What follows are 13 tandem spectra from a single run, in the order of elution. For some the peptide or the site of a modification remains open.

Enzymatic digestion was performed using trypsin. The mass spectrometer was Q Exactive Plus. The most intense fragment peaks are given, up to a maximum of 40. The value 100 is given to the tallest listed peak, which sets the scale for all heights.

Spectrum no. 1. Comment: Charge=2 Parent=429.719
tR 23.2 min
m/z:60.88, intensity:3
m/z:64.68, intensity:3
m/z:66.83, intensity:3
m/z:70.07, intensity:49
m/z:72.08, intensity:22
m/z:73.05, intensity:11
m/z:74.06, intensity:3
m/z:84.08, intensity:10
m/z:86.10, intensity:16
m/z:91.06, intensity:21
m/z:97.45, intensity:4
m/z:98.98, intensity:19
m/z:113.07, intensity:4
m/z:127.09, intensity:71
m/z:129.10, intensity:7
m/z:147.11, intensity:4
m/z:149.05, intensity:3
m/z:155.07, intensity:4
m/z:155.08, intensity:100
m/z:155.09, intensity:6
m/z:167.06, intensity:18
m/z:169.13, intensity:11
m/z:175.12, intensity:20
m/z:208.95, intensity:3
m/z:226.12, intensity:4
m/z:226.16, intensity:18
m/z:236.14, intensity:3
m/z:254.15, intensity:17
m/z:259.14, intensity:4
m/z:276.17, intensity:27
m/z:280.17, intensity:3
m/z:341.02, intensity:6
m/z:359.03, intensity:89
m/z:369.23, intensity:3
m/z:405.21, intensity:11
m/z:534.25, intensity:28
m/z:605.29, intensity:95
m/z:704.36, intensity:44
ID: GPVAEETR, secure
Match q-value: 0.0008 | Order not fixed by the main ion series: G1-P2
Annotation: y(1) = 175.12, y(2) = 276.17, y(3) = 405.21, y(4) = 534.25, y(5) = 605.29, y(6) = 704.36, b(2) = 155.08, b(3) = 254.15, y(2)-17 = 259.14, b(3)-18 = 236.14, a(2) = 127.09, a(3) = 226.16, Imm-P = 70.07, Imm-V = 72.08, Imm-T = 74.06

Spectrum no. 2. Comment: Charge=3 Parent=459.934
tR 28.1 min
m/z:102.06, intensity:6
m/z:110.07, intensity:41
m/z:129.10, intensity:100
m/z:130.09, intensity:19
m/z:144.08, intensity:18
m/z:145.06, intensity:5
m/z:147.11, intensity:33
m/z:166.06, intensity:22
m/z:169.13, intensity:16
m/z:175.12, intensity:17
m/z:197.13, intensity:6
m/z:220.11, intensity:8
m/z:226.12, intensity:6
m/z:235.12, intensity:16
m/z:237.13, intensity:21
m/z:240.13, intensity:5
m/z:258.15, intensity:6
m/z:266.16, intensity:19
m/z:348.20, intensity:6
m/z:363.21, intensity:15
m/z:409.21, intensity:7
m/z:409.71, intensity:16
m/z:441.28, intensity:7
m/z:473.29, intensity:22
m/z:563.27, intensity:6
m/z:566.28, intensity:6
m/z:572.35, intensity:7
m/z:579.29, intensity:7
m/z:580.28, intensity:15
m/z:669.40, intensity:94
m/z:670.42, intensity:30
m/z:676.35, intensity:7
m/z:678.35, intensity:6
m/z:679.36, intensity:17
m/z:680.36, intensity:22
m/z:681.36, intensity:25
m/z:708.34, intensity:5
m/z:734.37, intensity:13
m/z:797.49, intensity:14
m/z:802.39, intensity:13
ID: KESPHKPVQLGR selected as M+2, secure
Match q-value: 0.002 | Order not fixed by the main ion series: K1-E2, S3-H5, Q9-G11
Annotation: y(1) = 175.12, y(4) = 473.29, y(5) = 572.35, y(6) = 669.40, y(7) = 797.49, b(2) = 258.15, b(5) = 579.29, b(2)-18 = 240.13, internal-PHK = 363.21, Imm-E = 102.06, Imm-H = 110.07

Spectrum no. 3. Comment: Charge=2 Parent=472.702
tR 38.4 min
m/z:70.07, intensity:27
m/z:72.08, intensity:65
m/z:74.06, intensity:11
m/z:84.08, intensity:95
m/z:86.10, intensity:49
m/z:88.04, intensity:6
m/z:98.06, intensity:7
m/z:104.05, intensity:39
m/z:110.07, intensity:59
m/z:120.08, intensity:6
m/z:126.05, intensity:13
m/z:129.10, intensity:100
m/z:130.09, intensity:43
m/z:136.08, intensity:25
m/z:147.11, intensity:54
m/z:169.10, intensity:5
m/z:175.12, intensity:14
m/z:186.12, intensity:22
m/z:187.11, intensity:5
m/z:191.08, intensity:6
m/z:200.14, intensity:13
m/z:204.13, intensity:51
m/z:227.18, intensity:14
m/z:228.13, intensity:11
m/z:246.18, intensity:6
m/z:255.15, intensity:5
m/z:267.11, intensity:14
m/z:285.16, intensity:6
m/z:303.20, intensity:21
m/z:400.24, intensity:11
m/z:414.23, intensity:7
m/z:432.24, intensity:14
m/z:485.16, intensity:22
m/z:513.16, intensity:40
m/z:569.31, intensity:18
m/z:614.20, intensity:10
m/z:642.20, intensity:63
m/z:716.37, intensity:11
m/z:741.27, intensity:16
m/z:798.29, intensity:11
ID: C(+39.99)TMHEVGK, favoured
Annotation: y(1) = 147.11, y(2) = 204.13, y(3) = 303.20, y(4) = 432.24, y(5) = 569.31, y(5)^2 = 285.16, b(4) = 513.16, b(5) = 642.20, b(6) = 741.27, b(7) = 798.29, y(1)-18 = 129.10, y(1)-17 = 130.09, y(2)-18 = 186.12, y(2)-17 = 187.11, y(4)-18 = 414.23, a(4) = 485.16, a(5) = 614.20, internal-HE = 267.11, Imm-V = 72.08, Imm-T = 74.06, Imm-K-17 = 84.08, Imm-M = 104.05, Imm-H = 110.07

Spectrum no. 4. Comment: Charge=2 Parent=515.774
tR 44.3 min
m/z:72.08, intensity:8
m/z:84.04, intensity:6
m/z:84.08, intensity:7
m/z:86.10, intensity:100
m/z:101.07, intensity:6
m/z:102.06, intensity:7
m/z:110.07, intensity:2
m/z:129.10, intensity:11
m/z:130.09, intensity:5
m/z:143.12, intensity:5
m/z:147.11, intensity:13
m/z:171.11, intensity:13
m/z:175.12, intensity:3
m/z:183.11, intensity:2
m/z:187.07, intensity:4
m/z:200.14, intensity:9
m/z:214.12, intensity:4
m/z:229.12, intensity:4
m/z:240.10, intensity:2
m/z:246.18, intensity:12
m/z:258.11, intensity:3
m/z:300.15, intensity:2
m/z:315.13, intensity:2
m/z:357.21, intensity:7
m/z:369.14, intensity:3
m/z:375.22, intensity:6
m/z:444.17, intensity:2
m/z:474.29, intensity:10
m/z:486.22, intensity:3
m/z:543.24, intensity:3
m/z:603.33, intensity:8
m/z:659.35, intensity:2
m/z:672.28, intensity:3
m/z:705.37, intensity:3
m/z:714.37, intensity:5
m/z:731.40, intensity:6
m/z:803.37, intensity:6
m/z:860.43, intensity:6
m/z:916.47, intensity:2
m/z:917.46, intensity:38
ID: IGQ(+0.98)QEVEVK, secure
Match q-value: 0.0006 | Order not fixed by the main ion series: none
Annotation: y(1) = 147.11, y(2) = 246.18, y(3) = 375.22, y(4) = 474.29, y(5) = 603.33, y(6) = 731.40, y(7) = 860.43, y(8) = 917.46, b(2) = 171.11, b(3) = 300.15, y(1)-18 = 129.10, y(1)-17 = 130.09, y(3)-18 = 357.21, y(6)-17 = 714.37, a(2) = 143.12, internal-GQ(+0.98) = 187.07, internal-EV = 229.12, internal-Q(+0.98)Q = 258.11, internal-GQ(+0.98)Q = 315.13, internal-GQ(+0.98)QE = 444.17, internal-Q(+0.98)QEV = 486.22, Imm-V = 72.08, Imm-E-18 = 84.04, Imm-K-17 = 84.08, Imm-L/I = 86.10, Imm-Q = 101.07, Imm-E = 102.06

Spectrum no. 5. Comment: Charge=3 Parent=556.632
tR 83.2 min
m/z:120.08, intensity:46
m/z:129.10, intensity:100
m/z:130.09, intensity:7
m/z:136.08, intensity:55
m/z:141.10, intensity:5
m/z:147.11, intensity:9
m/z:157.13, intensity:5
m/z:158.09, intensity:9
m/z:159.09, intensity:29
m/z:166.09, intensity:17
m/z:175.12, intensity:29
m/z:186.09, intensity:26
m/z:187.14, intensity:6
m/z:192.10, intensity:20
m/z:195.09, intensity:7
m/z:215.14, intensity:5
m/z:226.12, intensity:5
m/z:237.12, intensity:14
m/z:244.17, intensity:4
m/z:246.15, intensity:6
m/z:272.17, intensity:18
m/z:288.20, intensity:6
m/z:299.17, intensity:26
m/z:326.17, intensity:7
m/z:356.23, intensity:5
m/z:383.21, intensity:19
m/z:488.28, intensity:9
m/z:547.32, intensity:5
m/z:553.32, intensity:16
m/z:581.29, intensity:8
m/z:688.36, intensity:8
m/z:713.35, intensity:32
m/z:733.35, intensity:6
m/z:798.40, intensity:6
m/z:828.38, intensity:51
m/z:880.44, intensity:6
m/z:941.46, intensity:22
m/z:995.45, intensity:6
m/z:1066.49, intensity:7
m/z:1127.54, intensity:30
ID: IKNAIWIDC(+57.02)GIHAR selected as M+1, secure
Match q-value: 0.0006 | Order not fixed by the main ion series: I1-N3, A4-I5, G10-I11
Annotation: y(1) = 175.12, y(2) = 246.15, y(3) = 383.21, y(5) = 553.32, y(6) = 713.35, y(7) = 828.38, y(8) = 941.46, y(9) = 1127.54, b(3) = 356.23, y(1)-17 = 158.09, internal-NAI = 299.17, Imm-W = 159.09

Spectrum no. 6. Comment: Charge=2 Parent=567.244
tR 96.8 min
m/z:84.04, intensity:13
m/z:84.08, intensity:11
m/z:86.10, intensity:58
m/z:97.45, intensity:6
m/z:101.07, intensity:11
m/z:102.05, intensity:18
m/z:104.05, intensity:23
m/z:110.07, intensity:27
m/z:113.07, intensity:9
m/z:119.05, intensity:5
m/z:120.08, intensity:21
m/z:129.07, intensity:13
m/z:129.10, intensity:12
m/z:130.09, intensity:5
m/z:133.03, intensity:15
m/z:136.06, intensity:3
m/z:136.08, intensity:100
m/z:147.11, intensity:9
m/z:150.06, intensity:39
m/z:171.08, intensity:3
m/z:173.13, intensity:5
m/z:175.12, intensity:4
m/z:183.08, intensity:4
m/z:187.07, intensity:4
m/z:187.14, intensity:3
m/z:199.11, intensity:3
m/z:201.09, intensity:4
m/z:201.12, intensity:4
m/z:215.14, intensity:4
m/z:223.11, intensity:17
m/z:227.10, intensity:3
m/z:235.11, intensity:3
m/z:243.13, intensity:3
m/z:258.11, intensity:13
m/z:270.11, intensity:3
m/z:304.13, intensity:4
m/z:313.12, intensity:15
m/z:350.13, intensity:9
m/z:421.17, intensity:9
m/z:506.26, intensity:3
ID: AGEYIEASYM, secure
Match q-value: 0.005 | Order not fixed by the main ion series: A1-G2, I5-S8
Annotation: y(1) = 150.06, y(2) = 313.12, b(2) = 129.07, b(3) = 258.11, b(4) = 421.17, a(2) = 101.07, internal-EA-18 = 183.08, internal-GE = 187.07, internal-EA = 201.09, internal-IE-28 = 215.14, internal-IE = 243.13, internal-GEY = 350.13, Imm-E-18 = 84.04, Imm-L/I = 86.10, Imm-E = 102.05, Imm-M = 104.05, Imm-Y = 136.08

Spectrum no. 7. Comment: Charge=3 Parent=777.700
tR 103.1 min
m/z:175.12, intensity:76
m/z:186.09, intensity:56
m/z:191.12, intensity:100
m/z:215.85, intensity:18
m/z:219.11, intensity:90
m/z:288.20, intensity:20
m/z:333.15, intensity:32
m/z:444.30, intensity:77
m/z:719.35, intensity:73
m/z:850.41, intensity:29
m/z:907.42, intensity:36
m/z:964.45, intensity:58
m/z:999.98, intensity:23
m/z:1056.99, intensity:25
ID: FANANNFDNTYGQVSEDLRR, probable
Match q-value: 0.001 | Order not fixed by the main ion series: F1-A2, F7-D8, N9-D17, L18-R19
Annotation: y(1) = 175.12, y(3) = 444.30, y(12)^2 = 719.35, y(14)^2 = 850.41, y(15)^2 = 907.42, y(16)^2 = 964.45, y(17)^2 = 999.98, y(18)^2 = 1056.99, b(2) = 219.11, b(3) = 333.15, a(2) = 191.12, internal-AN = 186.09

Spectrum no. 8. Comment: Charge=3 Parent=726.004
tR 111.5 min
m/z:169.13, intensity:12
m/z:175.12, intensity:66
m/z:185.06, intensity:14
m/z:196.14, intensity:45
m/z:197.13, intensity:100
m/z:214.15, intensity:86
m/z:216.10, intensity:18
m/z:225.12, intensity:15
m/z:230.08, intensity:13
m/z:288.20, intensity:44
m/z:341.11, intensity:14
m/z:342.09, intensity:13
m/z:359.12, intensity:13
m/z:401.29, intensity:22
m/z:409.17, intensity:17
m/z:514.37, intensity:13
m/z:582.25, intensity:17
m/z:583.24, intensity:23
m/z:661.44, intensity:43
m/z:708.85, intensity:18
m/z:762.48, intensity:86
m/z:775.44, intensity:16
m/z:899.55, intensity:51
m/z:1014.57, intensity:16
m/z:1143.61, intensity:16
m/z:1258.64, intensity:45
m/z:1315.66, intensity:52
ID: QIDNEC(+57.02)TGN(+0.98)EDHTFLILR, probable
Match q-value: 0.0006 | Order not fixed by the main ion series: Q1-C6
Annotation: y(1) = 175.12, y(2) = 288.20, y(3) = 401.29, y(4) = 514.37, y(5) = 661.44, y(6) = 762.48, y(7) = 899.55, y(8) = 1014.57, y(9) = 1143.61, y(10) = 1258.64, y(11) = 1315.66, y(12)^2 = 708.85, b(2)-17 = 225.12, b(5)-18 = 582.25, b(5)-17 = 583.24, a(2) = 214.15, internal-DN = 230.08, internal-DNE-18 = 341.11, internal-DNE = 359.12

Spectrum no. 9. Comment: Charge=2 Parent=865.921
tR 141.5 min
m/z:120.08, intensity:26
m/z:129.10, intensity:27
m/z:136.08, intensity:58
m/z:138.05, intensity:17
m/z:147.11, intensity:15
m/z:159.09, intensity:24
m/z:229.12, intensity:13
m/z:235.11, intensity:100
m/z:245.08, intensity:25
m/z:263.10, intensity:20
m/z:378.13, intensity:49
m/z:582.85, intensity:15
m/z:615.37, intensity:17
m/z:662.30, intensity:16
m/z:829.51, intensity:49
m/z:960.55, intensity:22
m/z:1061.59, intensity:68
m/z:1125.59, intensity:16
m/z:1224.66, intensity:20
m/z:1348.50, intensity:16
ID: DFDEYTMTIQQVIK, secure
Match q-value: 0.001 | Order not fixed by the main ion series: D1-F2, T8-I9, Q10-I13
Annotation: y(1) = 147.11, y(5) = 615.37, y(7) = 829.51, y(8) = 960.55, y(9) = 1061.59, y(10) = 1224.66, b(2) = 263.10, b(3) = 378.13, y(1)-18 = 129.10, a(2) = 235.11, internal-DE = 245.08, Imm-F = 120.08, Imm-Y = 136.08

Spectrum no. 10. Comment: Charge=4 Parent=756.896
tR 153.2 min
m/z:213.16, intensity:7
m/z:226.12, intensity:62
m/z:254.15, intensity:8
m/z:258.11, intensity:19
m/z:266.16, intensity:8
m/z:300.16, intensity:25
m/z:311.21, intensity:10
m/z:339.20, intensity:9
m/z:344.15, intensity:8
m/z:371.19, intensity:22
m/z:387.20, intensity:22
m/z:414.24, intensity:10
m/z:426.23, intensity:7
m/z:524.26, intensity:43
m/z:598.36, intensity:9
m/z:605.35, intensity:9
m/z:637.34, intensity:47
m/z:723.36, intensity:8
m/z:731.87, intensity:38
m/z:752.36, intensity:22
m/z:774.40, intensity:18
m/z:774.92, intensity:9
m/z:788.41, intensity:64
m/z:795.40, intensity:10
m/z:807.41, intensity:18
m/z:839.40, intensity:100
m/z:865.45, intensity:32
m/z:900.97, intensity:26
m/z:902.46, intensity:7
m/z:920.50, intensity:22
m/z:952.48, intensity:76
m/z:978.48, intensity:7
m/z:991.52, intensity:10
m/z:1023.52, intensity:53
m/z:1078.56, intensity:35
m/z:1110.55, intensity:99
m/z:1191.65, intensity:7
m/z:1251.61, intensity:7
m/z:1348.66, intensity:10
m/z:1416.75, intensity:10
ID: VADALTLATQ(+0.98)HLDDLPASLSALSDLHAHK, uncertain; VADALTLATQHLDDLPASLSALSDLHAHK selected as M+1, outside chance
Annotation for the leading candidate: y(5) = 605.35, y(7) = 807.41, y(8) = 920.50, y(9) = 991.52, y(10) = 1078.56, y(11) = 1191.65, y(2)-18 = 266.16, b(17)-17^2 = 865.45

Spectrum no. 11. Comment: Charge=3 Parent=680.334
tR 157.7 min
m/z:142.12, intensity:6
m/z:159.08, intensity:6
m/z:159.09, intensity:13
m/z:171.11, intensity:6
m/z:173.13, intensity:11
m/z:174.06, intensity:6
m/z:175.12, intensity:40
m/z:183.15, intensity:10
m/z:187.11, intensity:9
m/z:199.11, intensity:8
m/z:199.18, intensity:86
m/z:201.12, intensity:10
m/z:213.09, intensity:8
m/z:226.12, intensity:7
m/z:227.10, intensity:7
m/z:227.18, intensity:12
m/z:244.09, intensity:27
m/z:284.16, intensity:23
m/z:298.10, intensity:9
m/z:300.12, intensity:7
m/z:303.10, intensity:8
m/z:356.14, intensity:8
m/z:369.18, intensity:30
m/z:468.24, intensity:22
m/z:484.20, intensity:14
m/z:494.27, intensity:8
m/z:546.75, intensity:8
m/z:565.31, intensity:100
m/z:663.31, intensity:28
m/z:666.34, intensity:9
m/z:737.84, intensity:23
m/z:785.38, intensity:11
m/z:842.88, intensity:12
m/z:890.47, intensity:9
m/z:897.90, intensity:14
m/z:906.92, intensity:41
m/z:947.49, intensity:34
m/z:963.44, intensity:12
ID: LIQDVWGIEGPIDAAFTR and a calcium ion in place of two protons (+37.947 Da), position not fixed by the fragments, probable
Annotation: y(1) = 175.12, y(4) = 494.27, y(5) = 565.31, y(8) = 890.47, y(9) = 947.49, y(14)^2 = 785.38, y(15)^2 = 842.88, y(16)^2 = 906.92, y(17)^2 = 963.44, b(2) = 227.18, y(6)-17 = 663.31, y(16)-18^2 = 897.90, a(2) = 199.18, internal-GI = 171.11, internal-QD = 244.09, Imm-W = 159.09

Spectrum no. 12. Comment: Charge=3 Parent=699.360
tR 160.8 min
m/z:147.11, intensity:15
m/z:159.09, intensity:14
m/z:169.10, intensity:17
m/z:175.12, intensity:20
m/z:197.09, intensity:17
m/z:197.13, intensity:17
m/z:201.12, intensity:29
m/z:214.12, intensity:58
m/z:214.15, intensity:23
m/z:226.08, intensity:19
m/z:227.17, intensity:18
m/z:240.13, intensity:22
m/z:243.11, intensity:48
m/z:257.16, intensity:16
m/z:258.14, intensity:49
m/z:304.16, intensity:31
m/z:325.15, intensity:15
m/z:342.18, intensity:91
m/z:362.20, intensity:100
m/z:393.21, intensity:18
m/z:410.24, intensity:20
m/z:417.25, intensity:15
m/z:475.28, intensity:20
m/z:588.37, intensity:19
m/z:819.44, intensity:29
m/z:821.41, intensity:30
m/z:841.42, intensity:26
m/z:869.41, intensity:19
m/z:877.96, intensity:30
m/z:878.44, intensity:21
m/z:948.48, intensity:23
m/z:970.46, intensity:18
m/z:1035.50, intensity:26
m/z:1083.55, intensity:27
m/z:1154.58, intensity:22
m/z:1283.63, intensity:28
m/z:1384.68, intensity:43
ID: VNQIGSITEAIEAC(+57.02)LLSQK with a sodium ion in place of a proton (+21.982 Da) (unlocalised), probable
Source protein: Enolase (ENO, A0A509AQ68) | Protein's organism: Plasmodium berghei
Annotation: y(1) = 147.11, y(3) = 362.20, y(4) = 475.28, y(5) = 588.37, y(7) = 819.44, y(8) = 970.46, y(9) = 1083.55, y(10) = 1154.58, y(11) = 1283.63, y(12) = 1384.68, y(15)^2 = 821.41, y(16)^2 = 877.96, b(2) = 214.12, b(3) = 342.18, y(2)-18 = 257.16, y(2)-17 = 258.14, b(2)-17 = 197.09, b(3)-17 = 325.15, internal-SI = 201.12, internal-LL = 227.17, internal-NQ = 243.11

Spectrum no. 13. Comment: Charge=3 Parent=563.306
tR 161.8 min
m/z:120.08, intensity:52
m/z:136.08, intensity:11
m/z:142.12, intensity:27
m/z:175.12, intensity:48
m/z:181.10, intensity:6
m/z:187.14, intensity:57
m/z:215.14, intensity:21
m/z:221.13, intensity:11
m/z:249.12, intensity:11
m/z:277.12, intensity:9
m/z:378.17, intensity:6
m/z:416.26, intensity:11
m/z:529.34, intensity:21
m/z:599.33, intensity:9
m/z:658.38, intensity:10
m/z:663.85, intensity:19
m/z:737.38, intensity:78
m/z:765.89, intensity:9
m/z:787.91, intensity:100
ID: ITFELIYQELLQR, carrying a sodium ion in place of a proton (+21.982 Da) at an undetermined site, probable
Annotation: y(1) = 175.12, y(3) = 416.26, y(4) = 529.34, y(5) = 658.38, y(10)^2 = 663.85, y(11)^2 = 737.38, y(12)^2 = 787.91, b(2) = 215.14, a(2) = 187.14, internal-TF-28 = 221.13, internal-TF = 249.12, Imm-F = 120.08, Imm-Y = 136.08